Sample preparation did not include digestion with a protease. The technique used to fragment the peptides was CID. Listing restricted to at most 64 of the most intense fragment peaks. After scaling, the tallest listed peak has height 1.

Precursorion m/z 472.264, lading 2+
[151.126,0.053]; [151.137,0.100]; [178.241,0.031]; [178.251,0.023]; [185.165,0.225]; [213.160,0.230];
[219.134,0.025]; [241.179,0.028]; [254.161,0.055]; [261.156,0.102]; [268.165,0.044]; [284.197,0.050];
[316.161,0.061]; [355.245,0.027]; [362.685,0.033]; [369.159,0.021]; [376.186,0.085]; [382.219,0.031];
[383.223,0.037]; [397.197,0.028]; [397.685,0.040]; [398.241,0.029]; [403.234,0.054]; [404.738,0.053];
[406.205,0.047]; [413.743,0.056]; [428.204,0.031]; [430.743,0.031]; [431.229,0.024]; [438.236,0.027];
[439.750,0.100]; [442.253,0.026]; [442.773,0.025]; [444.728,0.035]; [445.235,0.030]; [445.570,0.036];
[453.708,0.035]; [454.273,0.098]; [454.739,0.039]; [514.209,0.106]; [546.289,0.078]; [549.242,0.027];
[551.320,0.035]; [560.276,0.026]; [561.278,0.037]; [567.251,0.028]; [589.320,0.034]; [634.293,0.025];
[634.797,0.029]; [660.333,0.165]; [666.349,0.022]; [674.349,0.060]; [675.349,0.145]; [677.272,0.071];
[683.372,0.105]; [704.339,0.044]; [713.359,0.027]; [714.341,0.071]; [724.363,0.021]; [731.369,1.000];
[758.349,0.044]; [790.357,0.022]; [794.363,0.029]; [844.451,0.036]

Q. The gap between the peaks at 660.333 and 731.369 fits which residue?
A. The observed gap, 71.036, agrees with the residue mass of alanine (A), 71.037.

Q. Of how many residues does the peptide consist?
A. 9 residues long.

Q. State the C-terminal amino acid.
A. K (lysine).

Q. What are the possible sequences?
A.
1. VLANGLDNK: 0.99

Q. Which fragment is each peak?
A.
a2: 185.17
b2: 213.16
y2: 261.16
b3: 284.20
y3: 376.19
b4: 398.24
b5-NH3: 438.24
y5: 546.29
b6-NH3: 551.32
y6: 660.33
b7-NH3: 666.35
b7: 683.37
y7-H2O: 713.36
y7-NH3: 714.34
y7: 731.37
y8: 844.45

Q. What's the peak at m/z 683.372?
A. The peak at m/z 683.372 belongs to b7, i.e. the first 7 residues (VLANGLD), charge 1+.

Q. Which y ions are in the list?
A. y2, y3, y5, y6, y7 and y8.

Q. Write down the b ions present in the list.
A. b2, b3, b4 and b7.

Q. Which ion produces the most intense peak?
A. Identity of m/z 731.369: y7 - the last 7 residues (ANGLDNK), charge 1+.